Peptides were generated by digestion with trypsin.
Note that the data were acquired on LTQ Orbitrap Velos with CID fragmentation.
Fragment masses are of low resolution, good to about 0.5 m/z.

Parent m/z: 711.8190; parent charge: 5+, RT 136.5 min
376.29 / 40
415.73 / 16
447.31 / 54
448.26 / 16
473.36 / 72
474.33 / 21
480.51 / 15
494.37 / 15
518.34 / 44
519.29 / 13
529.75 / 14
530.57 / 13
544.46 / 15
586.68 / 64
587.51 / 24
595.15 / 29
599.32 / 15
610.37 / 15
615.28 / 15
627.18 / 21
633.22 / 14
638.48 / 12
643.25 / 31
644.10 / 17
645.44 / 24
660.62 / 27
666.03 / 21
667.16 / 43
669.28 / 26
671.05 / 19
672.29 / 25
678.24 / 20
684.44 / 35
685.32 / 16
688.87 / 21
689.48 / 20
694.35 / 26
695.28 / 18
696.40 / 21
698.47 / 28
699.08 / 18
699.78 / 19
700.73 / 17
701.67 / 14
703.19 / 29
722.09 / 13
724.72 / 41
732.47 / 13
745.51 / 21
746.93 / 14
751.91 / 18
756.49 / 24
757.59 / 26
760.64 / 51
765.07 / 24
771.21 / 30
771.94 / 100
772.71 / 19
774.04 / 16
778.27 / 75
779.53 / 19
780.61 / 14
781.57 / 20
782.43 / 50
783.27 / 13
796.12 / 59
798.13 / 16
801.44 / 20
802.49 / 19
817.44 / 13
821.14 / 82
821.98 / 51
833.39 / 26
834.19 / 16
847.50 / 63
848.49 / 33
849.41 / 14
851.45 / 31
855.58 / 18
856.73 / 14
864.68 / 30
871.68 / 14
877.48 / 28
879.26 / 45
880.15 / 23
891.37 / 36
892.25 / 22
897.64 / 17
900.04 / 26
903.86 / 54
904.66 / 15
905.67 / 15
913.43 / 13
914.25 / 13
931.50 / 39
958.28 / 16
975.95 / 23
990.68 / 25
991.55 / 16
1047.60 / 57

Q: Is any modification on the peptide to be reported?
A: Yes, list a TMT 6/10/11-plex tag on the N-terminus, a TMT 6/10/11-plex tag on K24 and a TMT 6/10/11-plex tag on K26.

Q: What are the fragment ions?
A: 376.29 y1 +K[TMT6plex] | 473.36 y2 +P | 879.26 y12 2+ | 903.86 y21 3+ | 684.44 b4 | 847.50 b5 +Y | 864.68 b13 2+ | 900.04 b14 2+ +A | 958.28 y14 2+ or y22 3+ | 474.33 y2 M+1 | 685.32 b4 M+1 | 848.49 b5 M+1

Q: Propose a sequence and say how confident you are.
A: [TMT6plex]-LPMLYPEVIQQVSAPVIASTTQEK[TMT6plex]PK[TMT6plex]
Estimated probability: 99%

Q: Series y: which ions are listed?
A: y1, y2, y12 and y21.

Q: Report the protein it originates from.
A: Dual E2 ubiquitin-conjugating enzyme/E3 ubiquitin-protein ligase BIRC6 (Birc6, O88738), residues 4111 to 4136.